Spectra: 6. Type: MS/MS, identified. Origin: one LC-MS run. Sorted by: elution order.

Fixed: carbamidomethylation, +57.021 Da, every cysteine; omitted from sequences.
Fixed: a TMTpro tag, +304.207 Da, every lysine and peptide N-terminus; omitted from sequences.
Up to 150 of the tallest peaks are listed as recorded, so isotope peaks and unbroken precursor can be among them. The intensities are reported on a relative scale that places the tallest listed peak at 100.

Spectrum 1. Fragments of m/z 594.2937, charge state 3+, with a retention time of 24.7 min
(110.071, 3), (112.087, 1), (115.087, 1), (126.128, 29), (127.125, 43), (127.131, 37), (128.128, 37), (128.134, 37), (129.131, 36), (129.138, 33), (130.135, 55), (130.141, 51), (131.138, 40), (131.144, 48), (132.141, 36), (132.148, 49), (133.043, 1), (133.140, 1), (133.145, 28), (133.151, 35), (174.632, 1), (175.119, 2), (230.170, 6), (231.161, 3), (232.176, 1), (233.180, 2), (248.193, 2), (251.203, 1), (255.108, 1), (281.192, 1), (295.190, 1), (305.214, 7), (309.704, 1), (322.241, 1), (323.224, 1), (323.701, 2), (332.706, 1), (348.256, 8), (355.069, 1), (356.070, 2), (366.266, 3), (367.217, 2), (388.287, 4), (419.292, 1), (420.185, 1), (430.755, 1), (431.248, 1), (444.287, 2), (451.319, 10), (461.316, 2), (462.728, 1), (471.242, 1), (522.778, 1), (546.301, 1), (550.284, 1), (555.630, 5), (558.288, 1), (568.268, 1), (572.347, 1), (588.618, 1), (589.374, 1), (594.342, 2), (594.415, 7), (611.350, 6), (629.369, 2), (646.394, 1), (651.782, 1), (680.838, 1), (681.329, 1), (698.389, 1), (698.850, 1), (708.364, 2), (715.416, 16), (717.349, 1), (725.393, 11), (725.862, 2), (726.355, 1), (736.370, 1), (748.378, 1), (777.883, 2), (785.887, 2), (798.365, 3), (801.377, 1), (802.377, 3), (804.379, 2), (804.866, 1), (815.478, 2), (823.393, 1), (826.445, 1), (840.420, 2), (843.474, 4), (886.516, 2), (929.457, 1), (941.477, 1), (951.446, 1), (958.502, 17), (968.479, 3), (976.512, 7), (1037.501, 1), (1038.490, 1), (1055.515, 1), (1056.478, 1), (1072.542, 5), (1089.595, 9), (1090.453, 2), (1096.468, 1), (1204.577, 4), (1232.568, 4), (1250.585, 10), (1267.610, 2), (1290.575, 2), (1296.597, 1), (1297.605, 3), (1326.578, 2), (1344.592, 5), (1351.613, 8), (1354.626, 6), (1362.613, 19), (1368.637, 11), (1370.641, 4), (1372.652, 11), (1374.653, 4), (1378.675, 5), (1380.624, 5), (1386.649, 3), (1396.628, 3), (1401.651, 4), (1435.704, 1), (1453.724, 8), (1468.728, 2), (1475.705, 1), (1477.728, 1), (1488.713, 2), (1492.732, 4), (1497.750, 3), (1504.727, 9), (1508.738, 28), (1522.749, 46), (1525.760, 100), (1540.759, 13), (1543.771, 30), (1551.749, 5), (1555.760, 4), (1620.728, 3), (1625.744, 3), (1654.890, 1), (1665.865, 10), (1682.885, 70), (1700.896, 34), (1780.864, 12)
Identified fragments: 112.087 imm. R-NH3 | 126.128 reporter | 127.125 reporter | 127.131 reporter | 128.128 reporter | 128.134 reporter | 129.131 reporter | 129.138 reporter | 130.135 reporter | 130.141 reporter | 131.138 reporter | 131.144 reporter | 132.141 reporter | 132.148 reporter | 133.043 imm. C(cam) | 133.140 reporter | 133.145 reporter | 133.151 reporter | 231.161 b1 2+ | 295.190 b2 2+ | 305.214 whole tag | 323.701 b3 2+ | 451.319 y1 | 461.316 b1 | 572.347 b2-NH3 | 588.618 p-NH3 3+ | 589.374 b2 | 611.350 y2 | 629.369 b3-NH3 | 646.394 b3 | 651.782 y8-H2O 2+ | 708.364 y3-NH3 | 715.416 b4-H3PO4 | 725.393 y3 | 823.393 y4-NH3 | 840.420 y4 | 843.474 b5-H3PO4 | 951.446 y5-NH3 | 958.502 b6-H3PO4 | 968.479 y5 | 1037.501 y6-H3PO4 | 1056.478 b6 | 1072.542 b7-H3PO4 | 1232.568 b8-H3PO4 | 1780.864 p
Ranking:
* RQGS[+79.9663]QDNCK [90%]

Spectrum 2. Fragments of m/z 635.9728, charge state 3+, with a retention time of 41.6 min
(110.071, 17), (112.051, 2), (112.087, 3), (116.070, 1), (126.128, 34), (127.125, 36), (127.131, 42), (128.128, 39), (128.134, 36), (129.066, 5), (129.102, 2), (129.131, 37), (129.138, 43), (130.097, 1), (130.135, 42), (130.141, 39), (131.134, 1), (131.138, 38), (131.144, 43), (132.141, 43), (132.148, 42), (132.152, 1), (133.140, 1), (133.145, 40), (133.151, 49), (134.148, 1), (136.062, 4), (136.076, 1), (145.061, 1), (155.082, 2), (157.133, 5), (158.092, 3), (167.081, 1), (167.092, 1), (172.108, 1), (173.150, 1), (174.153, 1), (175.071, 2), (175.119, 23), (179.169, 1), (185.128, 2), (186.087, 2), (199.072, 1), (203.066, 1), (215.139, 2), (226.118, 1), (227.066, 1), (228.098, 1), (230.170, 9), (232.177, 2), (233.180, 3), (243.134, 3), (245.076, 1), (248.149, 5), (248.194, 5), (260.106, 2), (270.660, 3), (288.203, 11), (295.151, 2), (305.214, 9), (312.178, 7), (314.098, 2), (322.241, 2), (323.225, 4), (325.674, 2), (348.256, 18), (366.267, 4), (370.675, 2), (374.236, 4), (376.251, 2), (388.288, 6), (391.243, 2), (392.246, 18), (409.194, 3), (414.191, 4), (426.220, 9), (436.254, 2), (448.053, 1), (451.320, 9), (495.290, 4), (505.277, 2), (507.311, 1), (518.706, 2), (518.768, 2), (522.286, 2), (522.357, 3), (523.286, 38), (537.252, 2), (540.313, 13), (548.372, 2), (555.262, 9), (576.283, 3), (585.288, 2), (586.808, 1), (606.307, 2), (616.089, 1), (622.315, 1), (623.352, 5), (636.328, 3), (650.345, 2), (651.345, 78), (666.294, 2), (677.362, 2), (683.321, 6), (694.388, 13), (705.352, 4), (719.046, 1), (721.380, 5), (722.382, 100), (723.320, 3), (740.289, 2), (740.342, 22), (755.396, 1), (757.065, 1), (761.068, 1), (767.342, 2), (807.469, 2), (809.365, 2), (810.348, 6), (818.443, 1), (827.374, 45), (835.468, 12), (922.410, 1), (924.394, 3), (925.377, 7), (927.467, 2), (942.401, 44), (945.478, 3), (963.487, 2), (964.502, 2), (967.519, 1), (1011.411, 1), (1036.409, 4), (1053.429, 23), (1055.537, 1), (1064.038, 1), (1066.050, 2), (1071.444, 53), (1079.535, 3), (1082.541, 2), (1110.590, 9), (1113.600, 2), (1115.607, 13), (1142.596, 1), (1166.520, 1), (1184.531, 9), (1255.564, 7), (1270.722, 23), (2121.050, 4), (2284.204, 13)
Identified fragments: 110.071 imm. H | 112.087 imm. R-NH3 | 126.128 reporter | 127.125 reporter | 127.131 reporter | 128.128 reporter | 128.134 reporter | 129.131 reporter | 129.138 reporter | 130.135 reporter | 130.141 reporter | 131.134 reporter | 131.138 reporter | 131.144 reporter | 132.141 reporter | 132.148 reporter | 132.152 reporter | 133.140 reporter | 133.145 reporter | 133.151 reporter | 134.148 reporter | 145.061 internal SG | 157.133 internal AI-CO | 158.092 y1-NH3 | 175.071 internal DS-CO | 175.119 y1 | 185.128 internal AI | 186.087 internal GQ | 203.066 internal DS | 215.139 internal IE-CO | 227.066 internal ED-H2O | 243.134 internal IE | 245.076 internal ED | 260.106 internal MQ | 295.151 y2-NH3 | 305.214 whole tag | 312.178 y2 | 370.675 y6 2+ | 392.246 b1 | 409.194 y3-NH3 | 414.191 y7 2+ | 426.220 y3 | 495.290 a2 | 505.277 b2-H2O | 523.286 b2 | 537.252 y4-H2O | 555.262 y4 | 623.352 a3 | 651.345 b3 | 666.294 y5-NH3 | 683.321 y5 | 694.388 a4 | 705.352 b4-NH3 | 722.382 b4 | 723.320 y6-NH3 | 740.342 y6 | 807.469 a5 | 809.365 y7-H2O | 810.348 y7-NH3 | 818.443 b5-NH3 | 827.374 y7 | 835.468 b5 | 924.394 y8-H2O | 925.377 y8-NH3 | 942.401 y8 | 964.502 b6 | 1053.429 y9-H2O | 1071.444 y9 | 1079.535 b7 | 1166.520 y10-H2O | 1184.531 y10 | 1255.564 y11
Ranking:
* SMQAIEDSGQENHR [99%]

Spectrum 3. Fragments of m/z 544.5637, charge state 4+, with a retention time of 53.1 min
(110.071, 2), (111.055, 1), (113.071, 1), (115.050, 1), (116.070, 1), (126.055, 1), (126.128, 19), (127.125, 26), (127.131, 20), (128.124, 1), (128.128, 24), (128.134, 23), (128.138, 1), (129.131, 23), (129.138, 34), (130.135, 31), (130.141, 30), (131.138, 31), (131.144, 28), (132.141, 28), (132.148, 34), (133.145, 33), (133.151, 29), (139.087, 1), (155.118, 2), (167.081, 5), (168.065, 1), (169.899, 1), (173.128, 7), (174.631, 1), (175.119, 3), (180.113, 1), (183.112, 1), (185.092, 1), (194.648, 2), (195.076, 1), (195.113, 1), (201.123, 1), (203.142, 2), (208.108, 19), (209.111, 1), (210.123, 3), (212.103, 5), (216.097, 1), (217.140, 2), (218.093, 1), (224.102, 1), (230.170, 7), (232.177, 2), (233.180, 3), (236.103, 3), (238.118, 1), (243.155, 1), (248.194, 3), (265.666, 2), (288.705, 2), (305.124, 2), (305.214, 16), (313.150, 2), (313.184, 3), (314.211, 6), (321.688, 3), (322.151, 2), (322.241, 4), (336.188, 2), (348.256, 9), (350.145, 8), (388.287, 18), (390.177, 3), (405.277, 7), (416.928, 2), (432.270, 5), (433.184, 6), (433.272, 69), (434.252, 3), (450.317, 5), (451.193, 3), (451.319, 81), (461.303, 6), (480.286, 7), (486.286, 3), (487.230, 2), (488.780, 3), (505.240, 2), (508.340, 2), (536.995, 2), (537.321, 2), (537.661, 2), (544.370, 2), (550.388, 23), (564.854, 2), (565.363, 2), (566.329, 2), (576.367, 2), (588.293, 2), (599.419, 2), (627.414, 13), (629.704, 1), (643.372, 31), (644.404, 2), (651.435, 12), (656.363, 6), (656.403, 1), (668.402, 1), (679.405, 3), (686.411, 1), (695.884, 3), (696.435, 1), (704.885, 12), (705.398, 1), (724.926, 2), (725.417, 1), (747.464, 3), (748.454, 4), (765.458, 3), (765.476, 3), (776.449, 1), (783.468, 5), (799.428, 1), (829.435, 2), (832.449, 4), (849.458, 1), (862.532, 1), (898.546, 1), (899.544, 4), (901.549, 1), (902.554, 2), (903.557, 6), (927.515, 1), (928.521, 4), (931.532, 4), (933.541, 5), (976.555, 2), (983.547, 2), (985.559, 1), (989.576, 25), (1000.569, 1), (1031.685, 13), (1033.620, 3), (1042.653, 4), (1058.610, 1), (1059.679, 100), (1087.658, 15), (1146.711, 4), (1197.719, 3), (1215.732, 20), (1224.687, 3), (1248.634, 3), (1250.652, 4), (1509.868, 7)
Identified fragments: 126.128 reporter | 127.125 reporter | 127.131 reporter | 128.124 reporter | 128.128 reporter | 128.134 reporter | 128.138 reporter | 129.131 reporter | 129.138 reporter | 130.135 reporter | 130.141 reporter | 131.138 reporter | 131.144 reporter | 132.141 reporter | 132.148 reporter | 133.145 reporter | 133.151 reporter | 173.128 internal TV-CO | 183.112 internal TV-H2O | 195.113 internal PP | 201.123 internal TV | 212.103 internal PN | 216.097 internal NT | 305.214 whole tag | 313.150 internal PNT | 405.277 a1 | 433.272 b1 | 451.319 y1 | 550.388 y2 | 564.854 b5-H2O 2+ | 627.414 internal PPK | 651.435 y3 | 747.464 y4-H2O | 748.454 y4-NH3 | 765.476 y4 | 862.532 y5 | 1031.685 a4 | 1042.653 b4-NH3 | 1059.679 b4 | 1146.711 b5 | 1215.732 b6-H3PO4
Ranking:
* QPPKSS[+79.9663]PNTVK [85%]
* QPPKS[+79.9663]SPNTVK [10%]

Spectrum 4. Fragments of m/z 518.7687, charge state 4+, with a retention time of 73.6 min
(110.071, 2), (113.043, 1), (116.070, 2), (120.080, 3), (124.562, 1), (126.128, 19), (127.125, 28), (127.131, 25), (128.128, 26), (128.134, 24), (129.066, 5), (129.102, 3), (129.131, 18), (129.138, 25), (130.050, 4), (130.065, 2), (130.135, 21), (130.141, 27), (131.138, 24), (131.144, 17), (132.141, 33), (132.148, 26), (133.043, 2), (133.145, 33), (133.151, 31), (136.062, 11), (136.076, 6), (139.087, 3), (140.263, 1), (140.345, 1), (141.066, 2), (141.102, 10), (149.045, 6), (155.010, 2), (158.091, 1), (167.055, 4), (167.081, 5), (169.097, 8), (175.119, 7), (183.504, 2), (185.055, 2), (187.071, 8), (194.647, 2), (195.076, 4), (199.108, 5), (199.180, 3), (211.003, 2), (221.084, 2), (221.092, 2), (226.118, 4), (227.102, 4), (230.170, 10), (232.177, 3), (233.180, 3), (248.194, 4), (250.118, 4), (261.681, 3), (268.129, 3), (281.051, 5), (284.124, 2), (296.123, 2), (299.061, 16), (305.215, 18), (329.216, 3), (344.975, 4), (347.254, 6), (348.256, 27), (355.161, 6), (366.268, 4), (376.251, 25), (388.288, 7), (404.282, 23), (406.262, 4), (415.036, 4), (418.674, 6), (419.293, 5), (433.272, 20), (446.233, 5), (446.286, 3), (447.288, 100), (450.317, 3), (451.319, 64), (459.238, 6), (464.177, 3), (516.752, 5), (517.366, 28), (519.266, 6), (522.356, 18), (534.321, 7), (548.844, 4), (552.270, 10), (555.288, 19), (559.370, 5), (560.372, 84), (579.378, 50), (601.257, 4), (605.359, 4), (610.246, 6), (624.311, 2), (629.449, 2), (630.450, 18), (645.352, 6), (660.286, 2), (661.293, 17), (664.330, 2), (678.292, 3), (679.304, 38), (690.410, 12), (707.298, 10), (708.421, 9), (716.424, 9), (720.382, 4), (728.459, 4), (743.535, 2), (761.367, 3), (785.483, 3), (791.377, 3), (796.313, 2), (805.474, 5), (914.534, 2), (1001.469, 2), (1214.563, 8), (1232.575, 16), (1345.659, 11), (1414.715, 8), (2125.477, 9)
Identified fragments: 126.128 reporter | 127.125 reporter | 127.131 reporter | 128.128 reporter | 128.134 reporter | 129.066 internal AG | 129.131 reporter | 129.138 reporter | 130.135 reporter | 130.141 reporter | 131.138 reporter | 131.144 reporter | 132.141 reporter | 132.148 reporter | 133.145 reporter | 133.151 reporter | 141.102 internal PA-CO | 169.097 internal PA | 187.071 internal GE | 199.108 internal PE-CO | 226.118 internal PAG | 227.102 internal PE | 261.681 y2 2+ | 284.124 internal PEG | 305.215 whole tag | 348.256 a1 | 355.161 internal PAGE | 376.251 b1 | 419.293 a2 | 447.288 b2 | 451.319 y1 | 522.356 y2 | 560.372 b3 | 579.378 y3 | 690.410 y4-H2O | 708.421 y4 | 728.459 b5 | 785.483 b6 | 805.474 y5 | 1414.715 y12-H3PO4
Ranking:
* AALPAGEGES[+79.9663]PEGAK [99%]

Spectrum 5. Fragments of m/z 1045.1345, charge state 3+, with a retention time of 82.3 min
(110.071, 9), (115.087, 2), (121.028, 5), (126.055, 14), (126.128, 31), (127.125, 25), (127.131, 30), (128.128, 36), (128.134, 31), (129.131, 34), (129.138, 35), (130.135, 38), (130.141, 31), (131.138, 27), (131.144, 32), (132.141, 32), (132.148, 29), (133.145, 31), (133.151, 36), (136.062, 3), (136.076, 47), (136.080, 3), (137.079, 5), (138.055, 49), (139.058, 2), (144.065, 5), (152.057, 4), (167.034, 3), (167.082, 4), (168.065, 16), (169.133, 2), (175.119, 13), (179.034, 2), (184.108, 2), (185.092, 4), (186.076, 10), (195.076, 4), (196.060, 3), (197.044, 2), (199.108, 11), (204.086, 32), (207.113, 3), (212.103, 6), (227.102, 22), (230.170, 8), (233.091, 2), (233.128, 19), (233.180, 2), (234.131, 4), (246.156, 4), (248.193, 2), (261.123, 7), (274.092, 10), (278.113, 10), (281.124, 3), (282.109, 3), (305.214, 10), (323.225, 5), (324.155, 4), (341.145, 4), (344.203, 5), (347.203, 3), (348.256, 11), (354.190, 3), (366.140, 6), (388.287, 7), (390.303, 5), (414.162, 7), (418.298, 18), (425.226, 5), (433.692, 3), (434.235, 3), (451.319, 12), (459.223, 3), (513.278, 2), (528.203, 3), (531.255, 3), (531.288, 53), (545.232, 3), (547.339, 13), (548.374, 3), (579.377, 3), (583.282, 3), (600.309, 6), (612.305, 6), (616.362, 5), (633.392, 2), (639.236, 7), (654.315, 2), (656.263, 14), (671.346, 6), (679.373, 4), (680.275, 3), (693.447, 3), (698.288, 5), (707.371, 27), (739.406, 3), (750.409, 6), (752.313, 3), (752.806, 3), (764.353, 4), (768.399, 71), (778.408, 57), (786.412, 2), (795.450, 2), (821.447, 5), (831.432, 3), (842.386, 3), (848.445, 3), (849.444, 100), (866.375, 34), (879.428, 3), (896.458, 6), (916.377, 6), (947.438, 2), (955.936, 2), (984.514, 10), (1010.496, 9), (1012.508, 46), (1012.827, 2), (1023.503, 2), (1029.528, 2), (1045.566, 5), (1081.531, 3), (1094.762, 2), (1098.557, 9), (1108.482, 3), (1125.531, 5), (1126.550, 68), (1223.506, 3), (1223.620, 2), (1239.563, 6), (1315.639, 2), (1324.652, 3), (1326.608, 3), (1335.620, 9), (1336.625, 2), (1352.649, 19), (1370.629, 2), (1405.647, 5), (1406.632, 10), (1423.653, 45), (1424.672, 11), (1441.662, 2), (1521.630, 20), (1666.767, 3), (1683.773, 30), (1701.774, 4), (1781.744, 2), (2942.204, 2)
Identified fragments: 126.128 reporter | 127.125 reporter | 127.131 reporter | 128.128 reporter | 128.134 reporter | 129.131 reporter | 129.138 reporter | 130.135 reporter | 130.141 reporter | 131.138 reporter | 131.144 reporter | 132.141 reporter | 132.148 reporter | 133.145 reporter | 133.151 reporter | 136.076 imm. Y | 137.079 imm. Y isotope | 167.082 internal PS-H2O | 175.119 y1 | 184.108 internal NP-CO | 185.092 internal PS | 199.108 internal PE-CO | 212.103 internal NP | 227.102 internal PE | 233.128 internal PY-CO | 234.131 internal PY-CO isotope | 246.156 y2 | 261.123 internal PY | 278.113 internal YN | 305.214 whole tag | 324.155 internal PEP | 341.145 internal NPE | 347.203 y3 | 390.303 a1 | 414.162 internal PSND | 418.298 b1 | 433.692 y8 2+ | 434.235 y4 | 513.278 y5-H2O | 528.203 internal PSNDN | 531.288 y5 | 547.339 b2 | 600.309 y6-H3PO4 | 656.263 internal PSNDNQ | 671.346 y7-H3PO4 | 679.373 a3 | 680.275 y6-H2O | 698.288 y6 | 707.371 b3 | 750.409 a4 | 752.313 y14-H2O 2+ | 768.399 y8-H3PO4 | 778.408 b4 | 821.447 a5 | 831.432 b5-H2O | 842.386 y16-H3PO4 2+ | 849.444 b5 | 866.375 y8 | 896.458 y9-H3PO4 | 984.514 a6 | 1010.496 y10-H3PO4 | 1012.508 b6 | 1098.557 a7 | 1108.482 y10 | 1125.531 y11-H3PO4 | 1126.550 b7 | 1223.506 y11 | 1239.563 y12-H3PO4 | 1324.652 a9 | 1326.608 y13-H3PO4 | 1335.620 b9-NH3 | 1336.625 b9-NH3 isotope | 1352.649 b9 | 1423.653 y14-H3PO4 | 1521.630 y14 | 1683.773 y16-H3PO4 | 1781.744 y16
Ranking:
* IECAAYNPEPYPSNDNQPAS[+79.9663]PSTAR [99%]

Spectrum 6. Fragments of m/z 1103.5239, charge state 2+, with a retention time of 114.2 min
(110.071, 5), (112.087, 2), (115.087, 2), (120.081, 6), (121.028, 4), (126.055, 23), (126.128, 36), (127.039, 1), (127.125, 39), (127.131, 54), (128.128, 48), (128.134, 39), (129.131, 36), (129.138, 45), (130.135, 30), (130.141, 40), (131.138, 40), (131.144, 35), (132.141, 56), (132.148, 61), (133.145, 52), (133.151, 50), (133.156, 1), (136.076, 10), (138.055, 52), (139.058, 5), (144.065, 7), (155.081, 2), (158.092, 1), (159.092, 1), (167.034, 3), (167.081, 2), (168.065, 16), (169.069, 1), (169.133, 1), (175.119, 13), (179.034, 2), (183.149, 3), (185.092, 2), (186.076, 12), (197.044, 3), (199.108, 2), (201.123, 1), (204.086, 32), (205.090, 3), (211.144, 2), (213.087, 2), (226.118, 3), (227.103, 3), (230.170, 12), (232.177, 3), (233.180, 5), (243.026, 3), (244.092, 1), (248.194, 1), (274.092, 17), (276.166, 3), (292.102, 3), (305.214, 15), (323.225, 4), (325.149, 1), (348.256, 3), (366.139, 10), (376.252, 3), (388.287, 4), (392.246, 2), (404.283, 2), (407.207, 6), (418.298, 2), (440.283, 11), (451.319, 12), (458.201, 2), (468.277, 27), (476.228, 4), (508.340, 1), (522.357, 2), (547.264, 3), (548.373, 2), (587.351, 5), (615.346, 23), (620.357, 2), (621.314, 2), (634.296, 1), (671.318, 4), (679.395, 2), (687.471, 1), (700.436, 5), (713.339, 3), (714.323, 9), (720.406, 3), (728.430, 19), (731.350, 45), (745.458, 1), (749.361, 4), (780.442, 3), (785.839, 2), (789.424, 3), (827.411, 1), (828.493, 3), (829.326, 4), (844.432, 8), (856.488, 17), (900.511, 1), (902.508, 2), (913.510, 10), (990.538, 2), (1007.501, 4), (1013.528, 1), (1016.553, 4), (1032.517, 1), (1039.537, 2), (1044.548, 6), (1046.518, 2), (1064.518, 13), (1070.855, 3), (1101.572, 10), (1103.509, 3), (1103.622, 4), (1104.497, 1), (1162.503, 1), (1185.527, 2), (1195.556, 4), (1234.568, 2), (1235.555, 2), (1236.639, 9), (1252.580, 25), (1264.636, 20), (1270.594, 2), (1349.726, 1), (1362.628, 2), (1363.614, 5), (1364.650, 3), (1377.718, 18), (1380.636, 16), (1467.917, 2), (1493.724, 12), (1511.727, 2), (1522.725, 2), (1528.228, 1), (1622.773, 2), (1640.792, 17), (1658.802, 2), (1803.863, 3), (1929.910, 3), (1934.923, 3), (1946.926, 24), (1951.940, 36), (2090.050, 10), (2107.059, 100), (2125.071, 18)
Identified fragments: 112.087 imm. R-NH3 | 120.081 imm. F | 126.128 reporter | 127.125 reporter | 127.131 reporter | 128.128 reporter | 128.134 reporter | 129.131 reporter | 129.138 reporter | 130.135 reporter | 130.141 reporter | 131.138 reporter | 131.144 reporter | 132.141 reporter | 132.148 reporter | 133.145 reporter | 133.151 reporter | 133.156 reporter | 136.076 imm. Y | 158.092 y1-NH3 | 167.081 internal PS-H2O | 175.119 y1 | 183.149 internal IP-CO | 185.092 internal PS | 211.144 internal IP | 276.166 y2 | 305.214 whole tag | 407.207 y3 | 440.283 a1 | 468.277 b1 | 476.228 y4-H3PO4 | 547.264 y5-H3PO4 | 587.351 a2 | 615.346 b2 | 634.296 y6-H3PO4 | 700.436 a3 | 728.430 b3 | 731.350 y7-H3PO4 | 828.493 a4 | 829.326 y7 | 844.432 y8-H3PO4 | 856.488 b4 | 913.510 b5 | 1007.501 y9-H3PO4 | 1016.553 a6 | 1044.548 b6 | 1064.518 y10-H3PO4 | 1101.572 b7 | 1162.503 y10 | 1195.556 y11-H3PO4 | 1236.639 a8 | 1252.580 y12-H3PO4 | 1264.636 b8 | 1349.726 a9 | 1377.718 b9 | 1380.636 y13-H3PO4 | 1493.724 y14-H3PO4 | 1640.792 y15-H3PO4
Ranking:
* YFLQGMGYIPSAS[+79.9663]MTR [98%]

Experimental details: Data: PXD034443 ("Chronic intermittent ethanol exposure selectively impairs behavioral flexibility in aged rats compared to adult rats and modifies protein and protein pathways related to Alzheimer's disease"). Origin (species): Rattus norvegicus. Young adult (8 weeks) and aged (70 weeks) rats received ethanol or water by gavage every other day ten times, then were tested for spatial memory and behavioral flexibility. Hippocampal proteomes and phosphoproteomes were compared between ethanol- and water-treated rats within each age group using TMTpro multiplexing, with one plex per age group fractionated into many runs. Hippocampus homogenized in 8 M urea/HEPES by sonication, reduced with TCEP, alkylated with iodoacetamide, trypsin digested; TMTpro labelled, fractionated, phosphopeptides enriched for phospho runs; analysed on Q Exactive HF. Digested with trypsin. The instrument used was Q Exactive HF.